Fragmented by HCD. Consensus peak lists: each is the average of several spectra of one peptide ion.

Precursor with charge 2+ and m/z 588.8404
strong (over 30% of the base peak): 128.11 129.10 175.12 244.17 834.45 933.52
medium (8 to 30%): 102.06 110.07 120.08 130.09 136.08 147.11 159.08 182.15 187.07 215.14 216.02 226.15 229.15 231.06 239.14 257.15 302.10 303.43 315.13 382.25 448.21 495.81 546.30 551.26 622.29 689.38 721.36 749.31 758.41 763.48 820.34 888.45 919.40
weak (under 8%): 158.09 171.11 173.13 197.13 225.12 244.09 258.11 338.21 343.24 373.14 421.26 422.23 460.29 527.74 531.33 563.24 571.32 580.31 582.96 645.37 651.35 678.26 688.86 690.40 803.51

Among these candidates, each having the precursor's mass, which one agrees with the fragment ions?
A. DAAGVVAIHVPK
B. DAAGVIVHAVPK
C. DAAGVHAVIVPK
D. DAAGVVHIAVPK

(C)
The matched b and y ions number 13 for A, 13 for B, 16 for C and 13 for D.

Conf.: confident, 99%
Fragment matches:
- 110.07: immonium H
- 129.10: y1-H2O
- 130.09: y1-NH3
- 147.11: y1
- 159.08: a2
- 171.11: internal AV
- 187.07: b2
- 197.13: internal VP
- 226.15: y2-H2O
- 244.17: y2
- 258.11: b3
- 315.13: b4
- 343.24: y3
- 382.25: y7++
- 421.26: internal HAVI
- 460.29: y9++
- 495.81: y10++
- 531.33: y11++
- 551.26: b6
- 622.29: b7
- 721.36: b8
- 763.48: y7
- 834.45: b9
- 933.52: b10